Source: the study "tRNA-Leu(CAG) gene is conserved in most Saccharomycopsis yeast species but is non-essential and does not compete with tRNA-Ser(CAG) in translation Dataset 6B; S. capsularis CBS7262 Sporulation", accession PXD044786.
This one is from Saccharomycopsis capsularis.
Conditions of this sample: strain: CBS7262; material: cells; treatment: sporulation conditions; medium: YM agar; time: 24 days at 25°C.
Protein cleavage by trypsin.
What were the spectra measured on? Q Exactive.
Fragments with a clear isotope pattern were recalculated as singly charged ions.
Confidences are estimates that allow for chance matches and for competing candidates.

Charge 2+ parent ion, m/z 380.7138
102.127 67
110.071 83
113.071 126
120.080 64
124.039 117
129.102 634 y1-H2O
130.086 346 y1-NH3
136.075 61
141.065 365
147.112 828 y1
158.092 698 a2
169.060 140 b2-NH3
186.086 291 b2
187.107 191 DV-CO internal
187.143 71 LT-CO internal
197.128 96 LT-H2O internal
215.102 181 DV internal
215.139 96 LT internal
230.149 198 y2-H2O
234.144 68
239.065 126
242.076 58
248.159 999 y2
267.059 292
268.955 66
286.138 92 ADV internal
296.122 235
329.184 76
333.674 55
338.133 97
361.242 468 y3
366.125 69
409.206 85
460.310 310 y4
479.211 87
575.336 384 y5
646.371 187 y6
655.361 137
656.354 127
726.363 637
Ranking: {"NADVLTK": 0.99}
Error: +0.5 ppm
Share of listed intensity explained: 67%
Backbone bonds with an ion: 6 of 6
Stretches of unproven order: none